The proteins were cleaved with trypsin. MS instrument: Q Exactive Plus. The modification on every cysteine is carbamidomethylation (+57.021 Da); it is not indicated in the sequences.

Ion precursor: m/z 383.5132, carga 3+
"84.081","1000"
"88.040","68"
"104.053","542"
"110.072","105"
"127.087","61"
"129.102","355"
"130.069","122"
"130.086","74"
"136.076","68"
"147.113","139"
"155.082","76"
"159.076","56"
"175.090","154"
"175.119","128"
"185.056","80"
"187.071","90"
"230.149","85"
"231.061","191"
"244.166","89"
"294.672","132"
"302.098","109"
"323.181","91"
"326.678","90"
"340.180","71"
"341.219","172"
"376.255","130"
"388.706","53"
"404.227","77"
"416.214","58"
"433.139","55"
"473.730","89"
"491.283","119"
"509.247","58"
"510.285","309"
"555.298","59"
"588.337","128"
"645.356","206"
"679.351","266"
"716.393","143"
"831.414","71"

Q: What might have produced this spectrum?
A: MAN(deam)DAGPDTKK - 98%

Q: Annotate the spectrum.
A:
- imm. K-NH3, 84.081
- imm. D, 88.040
- imm. M, 104.053
- y1-H2O, 129.102
- y1-NH3, 130.086
- y1, 147.113
- a2, 175.090
- y5++, 294.672
- int(AN(deam)D), 302.098
- y6++, 323.181
- y3, 376.255
- y8++, 416.214
- b4, 433.139
- y9++, 473.730
- y4, 491.283
- y10++, 509.247
- y5, 588.337
- y6, 645.356
- y7, 716.393
- y8, 831.414

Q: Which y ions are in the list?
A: y1, y3, y4, y5, y6, y7, y8, y9 and y10.

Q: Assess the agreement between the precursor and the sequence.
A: The theoretical m/z is 383.5133, which gives an error of -0.1 ppm.

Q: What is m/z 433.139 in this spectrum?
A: At m/z 433.139 the ion is b4, which denotes the first 4 residues (MAND), charge 1+.

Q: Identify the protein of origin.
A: ATP-dependent RNA helicase DDX18 (Ddx18, Q8K363), residues 118 to 128.